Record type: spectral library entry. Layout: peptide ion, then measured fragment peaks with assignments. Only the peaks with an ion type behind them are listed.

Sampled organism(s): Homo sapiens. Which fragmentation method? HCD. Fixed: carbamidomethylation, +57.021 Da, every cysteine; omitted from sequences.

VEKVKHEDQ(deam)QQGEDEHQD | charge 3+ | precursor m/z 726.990
201.124	58	a2
229.119	41	b2
244.092	30	y2-18
245.077	32	y2-17
262.103	35	y2
267.109	14	internal-HE
357.214	17	b3
399.163	31	y3
456.281	26	b4
470.176	11	y8-18(2+)
483.254	30	b8(2+)
528.205	33	y4
547.777	19	b9(2+)
611.807	51	b10(2+)
643.232	21	y5
650.957	17	y16(3+)
667.324	16	b11-17(2+)
675.837	40	b11(2+)
693.971	21	y17(3+)
720.992	19	prec-18(3+)
721.319	69	prec-17(3+)
768.868	13	b13(2+)
798.297	33	y13(2+)
812.275	11	y7-17
826.383	22	b14(2+)
829.296	100	y7
862.340	25	y14(2+)
890.910	27	b15(2+)
911.877	28	y15(2+)
939.340	12	y8-18
940.328	47	y8-17
950.917	12	b16-17(2+)
957.358	23	y8
959.432	41	b16(2+)
965.501	16	b8
975.924	55	y16(2+)
1068.382	16	y9-17
1094.547	16	b9
1197.438	11	y10-17
1214.462	11	y10
1222.611	11	b10
Confidence: 98%

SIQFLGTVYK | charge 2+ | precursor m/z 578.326
101.071	22	immonium Q
120.081	30	immonium F
129.102	13	y1-18
130.086	8	y1-17
136.076	25	immonium Y
143.118	9	internal-LG-28
147.113	14	y1
171.113	8	internal-LG
173.128	100	a2
201.123	25	b2
240.134	7	internal-GTV-18
242.150	5	internal-IQ
248.138	4	internal-QF-28
258.146	2	internal-GTV
276.134	6	internal-QF
292.165	2	y2-18
310.176	18	y2
311.175	4	b3-18
318.182	2	internal-FLG
329.180	14	b3
409.242	5	y3
469.262	21	y8-18(2+)
510.290	3	y4
549.302	2	y5-18
567.314	31	y5
628.344	2	b6-18
680.398	19	y6
747.405	5	b7
827.468	22	y7
938.508	13	y8-17
955.524	18	y8
Confidence: 99%